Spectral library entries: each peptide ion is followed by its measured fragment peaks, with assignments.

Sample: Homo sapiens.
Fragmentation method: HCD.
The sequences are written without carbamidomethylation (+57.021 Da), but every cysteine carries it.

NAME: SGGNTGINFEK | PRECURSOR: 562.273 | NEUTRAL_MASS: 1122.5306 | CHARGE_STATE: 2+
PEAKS
145.061 Th / 0.46 <b2+>
147.113 Th / 0.23 <y1+>
157.061 Th / 0.09
172.071 Th / 0.13 <internal GN>
184.071 Th / 0.09 <b3-H2O+>
202.082 Th / 0.21 <b3+>
216.097 Th / 0.07 <internal NT>
228.134 Th / 0.05 <internal IN>
229.093 Th / 0.08 <internal GGN>
234.123 Th / 0.05 <internal NF-CO>
240.134 Th / 0.07
255.035 Th / 0.26
258.145 Th / 0.18 <y2-H2O+>
262.118 Th / 0.09 <internal NF>
271.103 Th / 0.18
273.045 Th / 0.11
273.119 Th / 0.07 <internal GNT>
276.155 Th / 0.21 <y2+>
285.155 Th / 0.09 <internal GIN>
316.125 Th / 0.16 <b4+>
330.140 Th / 0.05 <internal GGNT>
345.002 Th / 0.10
354.141 Th / 0.08
382.134 Th / 0.08
391.053 Th / 0.05
391.160 Th / 0.08 <internal NFE>
395.708 Th / 0.06 <y7-H2O++>
399.163 Th / 0.06 <b5-H2O+>
400.145 Th / 0.06 <b5-NH3+>
409.066 Th / 0.04
417.172 Th / 0.10 <b5+>
423.223 Th / 0.35 <y3+>
430.217 Th / 0.08
432.227 Th / 0.05
439.156 Th / 0.08
448.065 Th / 0.08
452.729 Th / 0.12 <y8-H2O++>
453.224 Th / 0.20 <y8-NH3++>
456.179 Th / 0.06 <b6-H2O+>
457.167 Th / 0.06 <b6-NH3+>
472.725 Th / 0.08
481.240 Th / 0.07 <y9-H2O++>
481.736 Th / 0.13 <y9-NH3++>
509.748 Th / 0.07 <y10-H2O++>
510.247 Th / 0.09 <y10-NH3++>
520.241 Th / 0.11 <y4-NH3+>
533.272 Th / 0.06
537.266 Th / 0.63 <y4+>
542.255 Th / 0.05
544.754 Th / 0.04
545.084 Th / 0.21
545.252 Th / 0.06
553.760 Th / 0.05 <precursor-NH3++>
650.350 Th / 0.27 <y5+>
707.371 Th / 1.00 <y6+>
790.410 Th / 0.10 <y7-H2O+>
808.419 Th / 0.57 <y7+>
904.448 Th / 0.06 <y8-H2O+>
905.439 Th / 0.13 <y8-NH3+>
922.462 Th / 0.15 <y8+>
962.463 Th / 0.15 <y9-NH3+>
979.482 Th / 0.20 <y9+>
1019.477 Th / 0.09 <y10-NH3+>
1036.502 Th / 0.09 <y10+>
Estimated confidence: 99%

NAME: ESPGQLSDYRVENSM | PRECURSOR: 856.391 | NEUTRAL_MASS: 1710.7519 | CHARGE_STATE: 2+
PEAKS
101.072 Th / 0.19 <Imm-Q>
102.056 Th / 0.06 <a1+>
104.054 Th / 0.06 <Imm-M>
120.082 Th / 0.12
127.088 Th / 0.07 <internal PG-CO>
129.103 Th / 0.11
130.087 Th / 0.06
136.076 Th / 0.13 <Imm-Y>
147.114 Th / 0.10
155.082 Th / 0.11 <internal PG>
171.077 Th / 0.06
172.109 Th / 0.22
175.120 Th / 0.15
187.109 Th / 0.07
189.088 Th / 0.08 <a2+>
197.130 Th / 0.06
199.072 Th / 0.06 <b2-H2O+>
201.124 Th / 0.06 <internal LS>
202.083 Th / 0.12 <internal NS>
229.120 Th / 0.09 <internal VE>
237.092 Th / 0.10 <y2+>
244.094 Th / 0.08 <internal EN>
255.146 Th / 0.06
260.141 Th / 0.09
283.142 Th / 0.83 <internal PGQ>
302.722 Th / 0.07
333.125 Th / 0.08 <y3-H2O+>
343.164 Th / 0.07 <internal VEN>
370.174 Th / 0.12 <internal SPGQ>
396.226 Th / 0.13 <internal PGQL>
412.184 Th / 0.07
430.196 Th / 0.09 <internal VENS>
462.168 Th / 0.08 <y4-H2O+>
481.205 Th / 0.06 <b5-H2O+>
485.239 Th / 0.06
486.242 Th / 0.08
598.286 Th / 0.10 <internal PGQLSD>
630.309 Th / 0.13
646.355 Th / 0.07
648.358 Th / 0.06
673.825 Th / 0.08
674.324 Th / 0.08
735.349 Th / 0.09 <y6+>
739.346 Th / 0.12 <y13-H2O++>
739.838 Th / 0.30 <y13-NH3++>
748.350 Th / 1.00 <y13++>
791.867 Th / 0.07 <y14++>
898.415 Th / 0.44 <y7+>
949.491 Th / 0.09
968.434 Th / 0.06
1013.439 Th / 0.18 <y8+>
1020.524 Th / 0.08
1100.474 Th / 0.83 <y9+>
1145.563 Th / 0.08
1149.568 Th / 0.08
1182.526 Th / 0.08
1183.531 Th / 0.21
1213.558 Th / 0.68 <y10+>
1265.616 Th / 0.08
1278.609 Th / 0.08
1341.616 Th / 0.08 <y11+>
1353.642 Th / 0.09
1398.639 Th / 0.29 <y12+>
1495.693 Th / 0.13 <y13+>
Estimated confidence: 99%

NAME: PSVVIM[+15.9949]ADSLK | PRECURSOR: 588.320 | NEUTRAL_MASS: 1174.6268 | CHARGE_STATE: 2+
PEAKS
120.081 Th / 0.65
129.103 Th / 0.24 <y1-H2O+>
136.076 Th / 0.05
147.113 Th / 0.08 <y1+>
155.082 Th / 0.05
157.098 Th / 0.17 <a2+>
167.082 Th / 0.18 <b2-H2O+>
175.120 Th / 0.07
185.092 Th / 0.27 <b2+>
186.092 Th / 0.17
200.140 Th / 0.12
215.139 Th / 0.07
223.156 Th / 0.06
228.135 Th / 0.08
243.134 Th / 0.07
244.165 Th / 0.05
249.071 Th / 0.08
249.124 Th / 0.97
251.151 Th / 0.08
262.150 Th / 0.06
266.151 Th / 0.30 <b3-H2O+>
272.172 Th / 0.07
277.119 Th / 1.00
284.161 Th / 0.33 <b3+>
292.165 Th / 0.09
299.172 Th / 0.07
347.230 Th / 0.13 <y3+>
355.236 Th / 0.16 <a4+>
358.162 Th / 0.08
377.166 Th / 0.18
383.231 Th / 0.23 <b4+>
390.203 Th / 0.10
444.256 Th / 0.05
521.227 Th / 0.06
522.221 Th / 0.08
531.291 Th / 0.05
533.295 Th / 0.08 <y5+>
540.231 Th / 0.23
597.282 Th / 0.06
616.331 Th / 0.07 <y6-CH4SO+>
655.254 Th / 0.20
680.327 Th / 0.21 <y6+>
710.366 Th / 0.05
729.418 Th / 0.15 <y7-CH4SO+>
764.349 Th / 0.07
765.349 Th / 0.07
766.402 Th / 0.09
784.303 Th / 0.18
793.414 Th / 0.37 <y7+>
828.484 Th / 0.12 <y8-CH4SO+>
858.454 Th / 0.05
879.475 Th / 0.07
892.482 Th / 0.43 <y8+>
897.385 Th / 0.47
898.388 Th / 0.61
923.461 Th / 0.06
924.460 Th / 0.06
927.556 Th / 0.08 <y9-CH4SO+>
932.505 Th / 0.07
950.508 Th / 0.13
991.554 Th / 0.22 <y9+>
1014.580 Th / 0.06 <y10-CH4SO+>
1027.429 Th / 0.06
1078.583 Th / 0.16 <y10+>
Estimated confidence: 99%

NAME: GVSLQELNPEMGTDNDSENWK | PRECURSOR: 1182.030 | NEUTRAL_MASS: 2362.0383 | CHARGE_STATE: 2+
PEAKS
129.103 Th / 0.08 <a2+>
147.113 Th / 0.03 <y1+>
157.098 Th / 0.03 <b2+>
173.129 Th / 0.03 <internal SL-CO>
201.124 Th / 0.07 <internal SL>
226.118 Th / 0.08 <b3-H2O+>
227.104 Th / 0.03 <internal PE>
242.150 Th / 0.08 <internal LQ>
244.130 Th / 0.14 <b3+>
258.109 Th / 0.17 <internal QE>
294.144 Th / 0.03
294.180 Th / 0.03
329.182 Th / 0.09 <internal SLQ>
333.190 Th / 0.07 <y2+>
339.204 Th / 0.15 <b4-H2O+>
354.168 Th / 0.09
357.215 Th / 0.07 <b4+>
371.192 Th / 0.18 <internal LQE>
381.216 Th / 0.03
430.213 Th / 0.03 <y3-NH3+>
440.211 Th / 0.04
447.236 Th / 0.09 <y3+>
450.237 Th / 0.04
458.225 Th / 0.12 <internal SLQE>
468.248 Th / 0.08 <b5-NH3+>
485.278 Th / 0.04 <b5+>
497.235 Th / 0.06
553.295 Th / 0.03
571.308 Th / 0.04
586.318 Th / 0.07 <a6+>
596.302 Th / 0.08 <b6-H2O+>
614.314 Th / 0.11 <b6+>
628.335 Th / 0.04
663.309 Th / 0.16 <y5+>
666.306 Th / 0.04
682.379 Th / 0.03
709.386 Th / 0.08 <b7-H2O+>
709.792 Th / 0.03
711.329 Th / 0.04
724.362 Th / 0.04
727.400 Th / 0.15 <b7+>
728.388 Th / 0.03
761.817 Th / 0.06 <y13++>
778.339 Th / 0.03 <y6+>
796.420 Th / 0.03
806.409 Th / 0.03
824.421 Th / 0.04 <b8-NH3+>
841.442 Th / 0.07 <b8+>
892.385 Th / 0.16 <y7+>
990.366 Th / 0.03
1007.420 Th / 0.09 <y8+>
1108.462 Th / 0.04 <y9+>
1165.476 Th / 0.36 <y10+>
1296.510 Th / 0.21 <y11+>
1376.503 Th / 0.04
1426.590 Th / 0.04
1504.605 Th / 0.08 <y13-H2O+>
1505.580 Th / 0.13 <y13-NH3+>
1522.614 Th / 1.00 <y13+>
1636.652 Th / 0.26 <y14+>
1749.746 Th / 0.09 <y15+>
1750.790 Th / 0.04
1878.790 Th / 0.04 <y16+>
1883.209 Th / 0.03
Estimated confidence: 99%

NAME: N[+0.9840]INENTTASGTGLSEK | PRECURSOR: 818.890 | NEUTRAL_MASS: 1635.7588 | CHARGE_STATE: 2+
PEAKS
123.040 Th / 0.08
127.591 Th / 0.09
129.104 Th / 0.08 <y1-H2O+>
148.178 Th / 0.08
175.120 Th / 0.10
179.893 Th / 0.09
183.112 Th / 0.10
184.827 Th / 0.09
185.388 Th / 0.11
201.124 Th / 0.74 <a2+>
203.747 Th / 0.09
226.083 Th / 0.13 <internal NE-H2O>
229.119 Th / 0.25 <b2+>
244.094 Th / 0.28 <internal NE>
276.156 Th / 0.10 <y2+>
289.163 Th / 0.17
294.953 Th / 0.13
314.207 Th / 0.12
324.675 Th / 0.13
343.162 Th / 0.26 <b3+>
357.066 Th / 0.13
363.188 Th / 0.29 <y3+>
408.812 Th / 0.13
429.079 Th / 0.11
472.202 Th / 0.16 <b4+>
513.736 Th / 0.13
524.190 Th / 0.13
533.295 Th / 0.17 <y5+>
691.363 Th / 0.28 <y7+>
778.393 Th / 1.00 <y8+>
849.427 Th / 1.00 <y9+>
950.486 Th / 0.63 <y10+>
951.472 Th / 0.17
1051.530 Th / 0.63 <y11+>
1148.548 Th / 0.19 <y12-NH3+>
1165.567 Th / 0.73 <y12+>
1166.587 Th / 0.25
Estimated confidence: 99%